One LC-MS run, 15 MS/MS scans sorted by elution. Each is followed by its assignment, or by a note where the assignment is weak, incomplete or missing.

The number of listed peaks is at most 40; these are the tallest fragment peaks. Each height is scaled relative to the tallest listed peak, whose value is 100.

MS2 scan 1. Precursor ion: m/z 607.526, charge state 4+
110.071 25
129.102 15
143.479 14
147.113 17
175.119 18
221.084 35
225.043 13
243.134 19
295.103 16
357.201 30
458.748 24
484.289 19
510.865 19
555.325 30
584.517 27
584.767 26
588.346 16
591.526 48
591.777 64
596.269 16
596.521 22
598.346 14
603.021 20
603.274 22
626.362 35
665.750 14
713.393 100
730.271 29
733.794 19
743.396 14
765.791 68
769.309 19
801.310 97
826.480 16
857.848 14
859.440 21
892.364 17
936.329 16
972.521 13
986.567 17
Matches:
- (cam)-M(ox)EESRDDQHEEAALSAAHLSK, very weak, 30%
- M(ox)EESRD(cam)DQHEEAALSAAHLSK, very weak, 10%
- M(ox)EESRDD(cam)QHEEAALSAAHLSK, very weak, 10%
- M(ox)E(cam)ESRDDQHEEAALSAAHLSK, very weak, 10%
Ion assignments (best match): Imm-H 110.071, y1-H2O 129.102, y1 147.113, y7²⁺ 357.201, y4 484.289, b12³⁺ 510.865, y5 555.325, p-CH4SO⁴⁺ 591.526, p-CH4SO⁴⁺ iso1 591.777, p-H2O⁴⁺ 603.021, p-NH3⁴⁺ 603.274, y6 626.362, b10²⁺ 665.750, y7 713.393, b11²⁺ 730.271, b12²⁺ 765.791, b13²⁺ 801.310, y8 826.480, b14²⁺ 857.848, b15-H2O²⁺ 892.364, b7 936.329

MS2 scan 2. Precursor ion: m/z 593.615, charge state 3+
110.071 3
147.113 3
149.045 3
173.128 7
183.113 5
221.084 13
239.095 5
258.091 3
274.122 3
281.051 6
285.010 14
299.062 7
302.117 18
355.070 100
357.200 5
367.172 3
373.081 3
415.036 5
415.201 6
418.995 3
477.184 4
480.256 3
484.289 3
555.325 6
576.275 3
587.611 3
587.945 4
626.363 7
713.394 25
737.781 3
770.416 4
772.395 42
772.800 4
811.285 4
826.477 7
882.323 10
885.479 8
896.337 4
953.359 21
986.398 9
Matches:
- DDQH(cam)EEAALSAAHLSK, very weak, 25%
- (cam)-DDQHEEAALSAAHLSK, very weak, 15%
- DDQHE(cam)EAALSAAHLSK, very weak, 10%
- DDQHEE(cam)AALSAAHLSK, very weak, 10%
Ion assignments (best match): Imm-H 110.071, y1 147.113, y7²⁺ 357.200, internal SAAH 367.172, b8²⁺ 477.184, y4 484.289, y5 555.325, p-H2O³⁺ 587.611, p-NH3³⁺ 587.945, y6 626.363, y7 713.394, b6 811.285, y8 826.477, b7 882.323, b8 953.359

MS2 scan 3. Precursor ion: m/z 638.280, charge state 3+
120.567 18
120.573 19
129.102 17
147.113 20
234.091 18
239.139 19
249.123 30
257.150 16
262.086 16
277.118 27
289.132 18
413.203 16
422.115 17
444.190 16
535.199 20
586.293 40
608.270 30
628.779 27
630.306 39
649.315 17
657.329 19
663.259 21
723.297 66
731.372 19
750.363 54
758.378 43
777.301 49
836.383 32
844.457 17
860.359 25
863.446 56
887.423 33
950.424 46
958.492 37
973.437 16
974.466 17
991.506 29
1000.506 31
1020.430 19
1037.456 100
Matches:
- SC(pam)C(cam)IQNVSNLDTC(cam)EAK, moderate, 75%
Ion assignments: y1-H2O 129.102, y1 147.113, a2 234.091, b2 262.086, b3 422.115, b4 535.199, y5 608.270, b5 663.259, y6 723.297, b6 777.301, y7 836.383, y8 950.424, y9-NH3 1020.430, y9 1037.456

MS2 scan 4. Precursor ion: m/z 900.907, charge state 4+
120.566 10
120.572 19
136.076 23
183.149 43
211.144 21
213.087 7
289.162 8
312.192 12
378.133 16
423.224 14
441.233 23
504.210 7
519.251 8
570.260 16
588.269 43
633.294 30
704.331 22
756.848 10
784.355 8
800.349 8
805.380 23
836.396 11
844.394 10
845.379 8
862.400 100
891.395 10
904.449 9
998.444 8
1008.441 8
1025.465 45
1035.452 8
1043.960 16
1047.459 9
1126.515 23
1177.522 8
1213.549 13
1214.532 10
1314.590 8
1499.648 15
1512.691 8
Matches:
- (me2)-ALTEM(ox)PDYQAADERPNNQPTTSTYGTANTENR, weak, 40%
Ion assignments: Imm-Y 136.076, internal PD 213.087, y2 289.162, internal TEM(ox) 378.133, internal PDYQ 504.210, y4 519.251, y5 633.294, y6 704.331, y14²⁺ 756.848, b7-H2O 784.355, y7 805.380, y8-H2O 844.394, y8-NH3 845.379, y8 862.400, y9-NH3 1008.441, y9 1025.465, y10 1126.515, y11 1213.549, y12 1314.590, y14 1512.691

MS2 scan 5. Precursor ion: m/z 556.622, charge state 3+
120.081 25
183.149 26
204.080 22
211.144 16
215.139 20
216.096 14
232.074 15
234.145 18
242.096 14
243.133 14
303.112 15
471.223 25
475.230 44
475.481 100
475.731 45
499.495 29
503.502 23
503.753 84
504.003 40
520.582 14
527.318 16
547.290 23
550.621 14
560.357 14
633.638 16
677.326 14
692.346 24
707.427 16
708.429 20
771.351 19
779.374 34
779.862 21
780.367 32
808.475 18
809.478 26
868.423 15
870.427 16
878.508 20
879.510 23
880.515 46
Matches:
- K(cam)LEVFNTSDTLESK, very weak, 25%
- (cam)-KLEVFNTSDTLESK, very weak, 10%
- KLE(cam)VFNTSDTLESK, very weak, 5%
Ion assignments (best match): Imm-F 120.081, y2 234.145, b4 527.318, p-H2O³⁺ 550.621, y6 692.346, y7 779.374

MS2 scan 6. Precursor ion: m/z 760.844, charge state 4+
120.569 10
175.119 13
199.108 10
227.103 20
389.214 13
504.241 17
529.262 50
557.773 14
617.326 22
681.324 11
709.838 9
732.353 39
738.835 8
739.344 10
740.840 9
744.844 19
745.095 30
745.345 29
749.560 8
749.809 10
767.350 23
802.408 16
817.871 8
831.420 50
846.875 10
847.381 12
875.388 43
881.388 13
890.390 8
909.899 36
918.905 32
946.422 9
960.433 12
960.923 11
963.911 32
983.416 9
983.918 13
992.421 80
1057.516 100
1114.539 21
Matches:
- (cam)-RALTSDDDRPYADTDSM(ox)PEVDLDVDR, very weak, 15%
- RALTSDDD(cam)RPYADTDSM(ox)PEVDLDVDR, very weak, 15%
- RALTSDD(cam)DRPYADTDSM(ox)PEVDLDVDR, very weak, 15%
- RALTSD(cam)DDRPYADTDSM(ox)PEVDLDVDR, very weak, 15%
Ion assignments (best match): y1 175.119, internal PE-CO 199.108, internal PE 227.103, y3 389.214, y4 504.241, y9²⁺ 529.262, y5 617.326, b12²⁺ 709.838, y6 732.353, p-CH4SO⁴⁺ 744.844, p-CH4SO⁴⁺ iso1 745.095, p-CH4SO⁴⁺ iso2 745.345, b13²⁺ 767.350, b14²⁺ 817.871, y7 831.420, b15²⁺ 875.388, b16-H2O²⁺ 909.899, b16²⁺ 918.905, b17-H2O²⁺ 983.416, b17-H2O²⁺ iso1 983.918, b17²⁺ 992.421, y9 1057.516

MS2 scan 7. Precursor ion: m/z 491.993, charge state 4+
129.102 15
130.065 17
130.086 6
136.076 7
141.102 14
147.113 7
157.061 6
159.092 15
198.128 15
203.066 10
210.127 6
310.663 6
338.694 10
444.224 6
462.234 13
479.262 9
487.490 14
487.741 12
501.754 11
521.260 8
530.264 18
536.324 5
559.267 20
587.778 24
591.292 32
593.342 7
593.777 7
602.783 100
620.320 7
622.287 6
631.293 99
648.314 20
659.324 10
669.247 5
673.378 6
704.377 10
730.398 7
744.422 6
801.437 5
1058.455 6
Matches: unassigned

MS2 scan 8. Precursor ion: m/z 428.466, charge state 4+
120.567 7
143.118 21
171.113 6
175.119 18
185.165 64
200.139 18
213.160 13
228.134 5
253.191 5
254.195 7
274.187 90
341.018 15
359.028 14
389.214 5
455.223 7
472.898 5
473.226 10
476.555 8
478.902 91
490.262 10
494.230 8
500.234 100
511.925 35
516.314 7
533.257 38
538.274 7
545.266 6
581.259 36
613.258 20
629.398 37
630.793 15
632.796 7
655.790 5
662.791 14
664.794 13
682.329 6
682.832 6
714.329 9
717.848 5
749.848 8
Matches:
- LVAVQSM(ox)VPLETDVR, carrying a calcium ion in place of two protons (+37.947 Da) at an undetermined site, strong, 85%
Species: Caenorhabditis elegans
Ion assignments: y1 175.119, a2 185.165, b2 213.160, y2 274.187, y3 389.214, y4 490.262, y11-CH4SO²⁺ 632.796, y11-H2O²⁺ 655.790, y11²⁺ 664.794, y12-CH4SO²⁺ 682.329, y12-CH4SO²⁺ iso1 682.832, y12²⁺ 714.329, y13-CH4SO²⁺ 717.848, y13²⁺ 749.848

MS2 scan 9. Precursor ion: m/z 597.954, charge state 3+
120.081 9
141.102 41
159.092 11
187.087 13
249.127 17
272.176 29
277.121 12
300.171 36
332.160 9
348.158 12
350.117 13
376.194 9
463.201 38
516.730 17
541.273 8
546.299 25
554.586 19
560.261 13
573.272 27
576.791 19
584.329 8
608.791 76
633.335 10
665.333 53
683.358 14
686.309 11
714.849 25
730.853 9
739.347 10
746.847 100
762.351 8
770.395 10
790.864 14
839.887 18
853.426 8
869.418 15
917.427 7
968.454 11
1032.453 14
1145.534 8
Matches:
- LWM(diox)IALDM(ox)SHGINSR, moderate, 80%
- LW(diox)MIALDM(ox)SHGINSR, very weak, 10%
Species: Caenorhabditis elegans
Ion assignments (best match): Imm-W 159.092, internal M(diox)I-CO 249.127, a2 272.176, internal M(diox)I 277.121, b2 300.171, internal M(diox)IA 348.158, internal WM(diox) 350.117, y3 376.194, b3 463.201, y9²⁺ 516.730, y10-CH4SO²⁺ 541.273, y5 546.299, y14³⁺ 560.261, y10²⁺ 573.272, y11-CH4SO²⁺ 576.791, y11²⁺ 608.791, y12-CH4SO²⁺ 633.335, y12²⁺ 665.333, y6 683.358, y13-CH4SO²⁺ 714.849, y13²⁺ 746.847, y7 770.395, y14²⁺ 839.887, y8-CH4SO 853.426, y8 917.427, y9-CH4SO 968.454, y9 1032.453, y10 1145.534

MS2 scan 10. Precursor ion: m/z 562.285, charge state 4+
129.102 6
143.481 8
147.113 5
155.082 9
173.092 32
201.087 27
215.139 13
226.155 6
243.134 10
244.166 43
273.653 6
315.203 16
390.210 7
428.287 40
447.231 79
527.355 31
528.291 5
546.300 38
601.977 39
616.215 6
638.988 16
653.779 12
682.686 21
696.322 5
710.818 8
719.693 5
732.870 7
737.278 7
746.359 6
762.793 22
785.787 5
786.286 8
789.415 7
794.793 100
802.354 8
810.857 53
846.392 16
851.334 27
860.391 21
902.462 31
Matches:
- AEIEPEIDLSNGLSNVVIAPK with a calcium ion in place of two protons (+37.947 Da) (unlocalised), weak, 40%
Ion assignments: y1-H2O 129.102, y1 147.113, a2 173.092, b2 201.087, y2-H2O 226.155, y2 244.166, y3 315.203, y4 428.287, y5 527.355, y14²⁺ 732.870, y15²⁺ 789.415, y17²⁺ 902.462

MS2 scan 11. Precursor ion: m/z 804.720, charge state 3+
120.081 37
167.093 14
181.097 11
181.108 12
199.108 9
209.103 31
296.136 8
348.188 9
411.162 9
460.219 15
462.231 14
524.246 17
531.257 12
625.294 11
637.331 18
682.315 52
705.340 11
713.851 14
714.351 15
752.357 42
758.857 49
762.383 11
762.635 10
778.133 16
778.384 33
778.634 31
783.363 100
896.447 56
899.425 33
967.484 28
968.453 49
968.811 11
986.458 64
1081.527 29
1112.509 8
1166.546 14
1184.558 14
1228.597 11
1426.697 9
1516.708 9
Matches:
- H(cam)TDILDFSPTFNAITGYNGSGK, moderate, 65%
Ion assignments: Imm-F 120.081, a1 167.093, internal PT-H2O 181.097, internal PT 199.108, b2 296.136, y4 348.188, b3 411.162, internal PTFN 460.219, y5 462.231, b4 524.246, internal PTFNA 531.257, y6 625.294, b5 637.331, y7 682.315, y14-NH3²⁺ 705.340, y14²⁺ 713.851, y14²⁺ iso1 714.351, b6 752.357, b13²⁺ 758.857, y8 783.363, y9 896.447, b7 899.425, y10 967.484, b8-H2O 968.453, b8 986.458, y11 1081.527, b10-H2O 1166.546, b10 1184.558, y12 1228.597, y14 1426.697, b13 1516.708

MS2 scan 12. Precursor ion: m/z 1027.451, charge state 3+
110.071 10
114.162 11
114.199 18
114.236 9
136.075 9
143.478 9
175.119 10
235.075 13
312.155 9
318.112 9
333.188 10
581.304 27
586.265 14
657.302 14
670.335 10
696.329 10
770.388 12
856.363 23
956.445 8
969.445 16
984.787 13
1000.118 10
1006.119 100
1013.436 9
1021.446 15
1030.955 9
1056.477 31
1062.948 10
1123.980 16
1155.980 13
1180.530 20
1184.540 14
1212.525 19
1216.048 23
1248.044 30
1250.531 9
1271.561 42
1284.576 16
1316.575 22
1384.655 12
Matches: none found

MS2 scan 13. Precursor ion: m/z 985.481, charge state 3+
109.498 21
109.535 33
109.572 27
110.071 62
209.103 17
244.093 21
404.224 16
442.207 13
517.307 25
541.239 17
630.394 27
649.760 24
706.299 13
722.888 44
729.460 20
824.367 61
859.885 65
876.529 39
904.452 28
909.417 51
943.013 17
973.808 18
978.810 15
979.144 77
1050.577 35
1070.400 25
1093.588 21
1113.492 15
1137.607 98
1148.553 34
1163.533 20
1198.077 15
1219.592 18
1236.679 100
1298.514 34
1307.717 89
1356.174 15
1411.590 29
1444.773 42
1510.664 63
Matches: no peptide assigned

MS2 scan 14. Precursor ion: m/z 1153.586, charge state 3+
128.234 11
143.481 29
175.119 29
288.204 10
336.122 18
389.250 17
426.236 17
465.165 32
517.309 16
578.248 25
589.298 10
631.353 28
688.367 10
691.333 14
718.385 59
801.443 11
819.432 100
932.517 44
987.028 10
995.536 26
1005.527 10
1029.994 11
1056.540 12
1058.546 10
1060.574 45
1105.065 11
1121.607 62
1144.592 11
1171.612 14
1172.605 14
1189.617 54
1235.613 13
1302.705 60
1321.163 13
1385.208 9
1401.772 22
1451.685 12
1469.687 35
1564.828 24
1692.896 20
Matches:
- C(triox)LAEILKTDSLSM(ox)PSIQYVLEQLTSNQTLR, strong, 85%
Explained intensity: 79%; Species: Caenorhabditis elegans
Ion assignments: y1 175.119, y2 288.204, b3 336.122, y3 389.250, internal PSIQ 426.236, b4 465.165, y4 517.309, b5 578.248, internal PSIQY 589.298, y5 631.353, internal PSIQYV 688.367, b6 691.333, y6 718.385, b7 819.432, y8 932.517, y17-NH3²⁺ 987.028, y17²⁺ 995.536, y9 1060.574, y10-H2O 1171.612, y10-H2O iso1 1172.605, y10 1189.617, b11 1235.613, y11 1302.705, y12 1401.772, b13-H2O 1451.685, b13 1469.687, y13 1564.828, y14 1692.896

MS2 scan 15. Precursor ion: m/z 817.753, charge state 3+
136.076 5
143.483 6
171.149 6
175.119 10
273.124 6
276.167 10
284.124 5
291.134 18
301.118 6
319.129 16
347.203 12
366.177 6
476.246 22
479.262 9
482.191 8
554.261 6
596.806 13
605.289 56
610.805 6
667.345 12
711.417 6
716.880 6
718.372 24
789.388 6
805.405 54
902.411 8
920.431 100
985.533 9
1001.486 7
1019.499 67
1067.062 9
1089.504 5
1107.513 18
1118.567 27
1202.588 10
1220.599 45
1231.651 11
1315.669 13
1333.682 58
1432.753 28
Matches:
- (ac)-EFYFLIHDILVVDSLEEATR, moderate, 65%
Ion assignments: Imm-Y 136.076, y1 175.119, y2 276.167, a2 291.134, b2-H2O 301.118, b2 319.129, y3 347.203, internal IHD 366.177, y4 476.246, internal LIHD 479.262, b3 482.191, b8²⁺ 554.261, y5 605.289, b9²⁺ 610.805, b10²⁺ 667.345, b11²⁺ 716.880, y6 718.372, y7 805.405, y8 920.431, y17²⁺ 985.533, y9-H2O 1001.486, y9 1019.499, y18²⁺ 1067.062, b8-H2O 1089.504, b8 1107.513, y10 1118.567, b9-H2O 1202.588, b9 1220.599, y11 1231.651, b10-H2O 1315.669, b10 1333.682, b11 1432.753

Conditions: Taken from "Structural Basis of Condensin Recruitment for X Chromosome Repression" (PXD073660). Source species: Caenorhabditis elegans. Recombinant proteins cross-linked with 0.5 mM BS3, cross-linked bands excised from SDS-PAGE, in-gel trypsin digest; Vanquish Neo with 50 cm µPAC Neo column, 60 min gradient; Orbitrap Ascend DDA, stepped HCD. Sample conditions: treatment: BS3 cross-linking; dose: 0.5 mM BS3; extract: in-gel trypsin digest of cross-linked bands. The protease used was trypsin. Acquisition was done on Orbitrap Ascend.